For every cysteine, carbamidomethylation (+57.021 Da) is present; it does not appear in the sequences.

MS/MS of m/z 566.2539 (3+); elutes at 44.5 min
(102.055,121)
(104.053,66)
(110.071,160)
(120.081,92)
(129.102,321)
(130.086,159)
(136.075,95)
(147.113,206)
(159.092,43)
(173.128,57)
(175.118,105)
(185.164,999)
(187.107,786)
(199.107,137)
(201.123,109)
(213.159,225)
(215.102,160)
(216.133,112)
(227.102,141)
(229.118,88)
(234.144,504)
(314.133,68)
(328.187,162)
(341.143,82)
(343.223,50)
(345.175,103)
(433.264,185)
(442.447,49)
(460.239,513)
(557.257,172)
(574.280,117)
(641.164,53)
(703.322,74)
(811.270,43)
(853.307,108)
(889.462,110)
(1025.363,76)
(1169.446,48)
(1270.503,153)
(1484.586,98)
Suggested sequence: VLDVTDDDVENPESK with a sodium ion in place of a proton (+21.982 Da); the site is not settled
Certainty: very likely
Protein match: Cytoplasmic filament protein A (HMPREF9195_01618, A0AA87TEN0)
Protein positions: 276-290
Observed mass: 1695.740 Da
Peak assignments: 102.055 = immonium E, 129.102 = y(1)-H2O, 130.086 = y(1)-NH3, 147.113 = y(1), 173.128 = internal VT-CO, 185.164 = a(2), 187.107 = internal DV-CO, 199.107 = internal PE-CO, 201.123 = internal VT, 213.159 = b(2), 215.102 = internal DV, 216.133 = y(2)-H2O, 227.102 = internal PE, 229.118 = internal LD, 234.144 = y(2), 314.133 = internal PES, 328.187 = b(3), 341.143 = internal ENP, 345.175 = y(3)-H2O, 460.239 = y(4), 557.257 = y(5)-NH3, 574.280 = y(5), 703.322 = y(6), 1169.446 = y(10), 1270.503 = y(11), 1484.586 = y(13)

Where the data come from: Recorded for this sample: material: cell pellet. The sample was digested using trypsin. Spectra were acquired on Q Exactive.